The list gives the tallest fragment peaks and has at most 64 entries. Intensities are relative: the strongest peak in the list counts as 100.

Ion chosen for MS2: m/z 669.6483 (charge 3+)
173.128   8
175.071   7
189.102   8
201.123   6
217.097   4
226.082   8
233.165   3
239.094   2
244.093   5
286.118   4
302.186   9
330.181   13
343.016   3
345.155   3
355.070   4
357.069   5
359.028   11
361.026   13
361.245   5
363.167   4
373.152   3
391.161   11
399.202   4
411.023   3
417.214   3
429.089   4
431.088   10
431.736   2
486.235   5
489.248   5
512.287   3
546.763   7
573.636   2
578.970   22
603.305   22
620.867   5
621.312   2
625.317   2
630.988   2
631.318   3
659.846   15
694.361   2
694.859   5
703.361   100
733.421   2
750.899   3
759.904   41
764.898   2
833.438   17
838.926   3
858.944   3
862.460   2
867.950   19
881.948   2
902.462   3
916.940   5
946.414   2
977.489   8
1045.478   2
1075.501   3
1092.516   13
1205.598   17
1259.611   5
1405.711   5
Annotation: y3 at 361.245, y6 at 733.421, y7 at 862.460, y7++ at 431.736, y8 at 977.489, y8++ at 489.248, y9 at 1092.516, y9++ at 546.763, y10 at 1205.598, y10++ at 603.305, y11++ at 659.846, y12 at 1405.711, y12++ at 703.361, y13++ at 759.904, y14++ at 833.438, y15++ at 916.940, b2 at 175.071, y12-H2O++ at 694.361, y13-H2O++ at 750.899, y15-H3PO4++ at 867.950, b3-H3PO4 at 244.093, b4-H3PO4 at 391.161, internal IS-CO at 173.128, internal IS at 201.123
Best candidate: SSS(+79.97)FISILDDETRDTLK
Conf.: confident
Lower-ranked matches: none in contention
Elemental formula: C82H136N21O35P
Precursor error: -0.7 ppm
Share of listed intensity explained: 62%
Bond coverage: 11 of 16
Order taken from the database: T12-D14, T15-K17

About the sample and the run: Species in the dataset: Saccharomyces cerevisiae and Homo sapiens. Sample details: extract: phosphopeptides (Fe(III)-IMAC enrichment). Instrument for these spectra: Orbitrap Fusion Lumos.